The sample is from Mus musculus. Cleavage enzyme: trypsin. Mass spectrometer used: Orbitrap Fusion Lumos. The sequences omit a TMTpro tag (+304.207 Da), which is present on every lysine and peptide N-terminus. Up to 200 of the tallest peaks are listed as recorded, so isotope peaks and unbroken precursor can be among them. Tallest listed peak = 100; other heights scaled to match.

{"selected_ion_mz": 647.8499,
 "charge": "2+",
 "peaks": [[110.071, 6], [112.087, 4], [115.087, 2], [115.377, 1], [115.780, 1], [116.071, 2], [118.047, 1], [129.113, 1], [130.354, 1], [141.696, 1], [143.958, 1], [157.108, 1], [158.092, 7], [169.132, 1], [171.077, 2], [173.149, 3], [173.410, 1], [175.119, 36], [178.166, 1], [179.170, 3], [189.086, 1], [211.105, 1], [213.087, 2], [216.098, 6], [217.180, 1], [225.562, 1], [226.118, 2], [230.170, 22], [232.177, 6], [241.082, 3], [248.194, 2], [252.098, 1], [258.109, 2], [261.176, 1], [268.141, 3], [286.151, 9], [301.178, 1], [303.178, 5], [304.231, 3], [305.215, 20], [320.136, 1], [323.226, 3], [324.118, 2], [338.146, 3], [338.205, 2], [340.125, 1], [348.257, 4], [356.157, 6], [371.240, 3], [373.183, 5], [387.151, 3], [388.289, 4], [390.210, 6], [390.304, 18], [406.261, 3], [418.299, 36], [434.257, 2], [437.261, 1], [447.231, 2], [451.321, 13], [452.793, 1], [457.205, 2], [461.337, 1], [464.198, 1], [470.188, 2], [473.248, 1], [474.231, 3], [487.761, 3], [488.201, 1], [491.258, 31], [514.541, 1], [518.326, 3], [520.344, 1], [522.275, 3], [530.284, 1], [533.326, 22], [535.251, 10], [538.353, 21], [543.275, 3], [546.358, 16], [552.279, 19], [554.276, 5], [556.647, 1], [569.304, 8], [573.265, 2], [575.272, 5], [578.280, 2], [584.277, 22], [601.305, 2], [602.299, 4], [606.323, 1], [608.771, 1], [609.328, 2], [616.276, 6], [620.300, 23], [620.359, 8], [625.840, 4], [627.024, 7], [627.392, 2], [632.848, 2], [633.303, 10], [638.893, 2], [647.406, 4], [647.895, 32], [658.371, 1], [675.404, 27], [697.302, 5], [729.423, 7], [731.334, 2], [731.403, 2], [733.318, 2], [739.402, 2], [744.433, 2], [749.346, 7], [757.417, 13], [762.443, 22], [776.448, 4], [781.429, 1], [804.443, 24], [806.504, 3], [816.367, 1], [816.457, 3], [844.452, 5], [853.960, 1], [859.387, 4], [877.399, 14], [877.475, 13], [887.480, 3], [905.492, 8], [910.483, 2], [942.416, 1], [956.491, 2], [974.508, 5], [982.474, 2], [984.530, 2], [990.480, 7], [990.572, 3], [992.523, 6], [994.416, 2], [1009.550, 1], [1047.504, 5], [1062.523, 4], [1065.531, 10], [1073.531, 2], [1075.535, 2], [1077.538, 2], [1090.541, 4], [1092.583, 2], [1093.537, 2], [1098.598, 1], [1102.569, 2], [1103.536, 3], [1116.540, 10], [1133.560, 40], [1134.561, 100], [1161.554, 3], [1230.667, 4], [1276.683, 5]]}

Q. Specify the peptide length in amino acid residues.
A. The peptide has 8 residues.

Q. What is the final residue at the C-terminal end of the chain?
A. That is arginine (R).

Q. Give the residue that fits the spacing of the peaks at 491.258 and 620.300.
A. They sit 129.042 apart, and that matches glutamate (E) (residue mass 129.043).

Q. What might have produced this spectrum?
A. {"LQEETSQR": "99%"}

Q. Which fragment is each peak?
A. 112.087 (immonium R-NH3) | 129.113 (immonium R) | 157.108 (y1-H2O) | 158.092 (y1-NH3) | 175.119 (y1) | 286.151 (y2-NH3) | 303.178 (y2) | 305.215 (tag ion) | 373.183 (y3-NH3) | 387.151 (internal QEE) | 390.210 (y3) | 390.304 (a1) | 418.299 (b1) | 473.248 (y4-H2O) | 474.231 (y4-NH3) | 488.201 (internal QEET) | 491.258 (y4) | 546.358 (b2) | 620.300 (y5) | 658.371 (b3-NH3) | 675.404 (b3) | 731.334 (y6-H2O) | 749.346 (y6) | 776.448 (a4) | 804.443 (b4) | 859.387 (y7-H2O) | 877.399 (y7) | 887.480 (b5-H2O) | 905.492 (b5) | 974.508 (b6-H2O) | 992.523 (b6) | 1102.569 (b7-H2O)

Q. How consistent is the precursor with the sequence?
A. Calculation gives m/z 647.8497, hence an error of +0.2 ppm.

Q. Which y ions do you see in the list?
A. y1, y2, y3, y4, y5, y6 and y7.

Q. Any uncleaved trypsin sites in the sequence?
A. Missed sites: 0.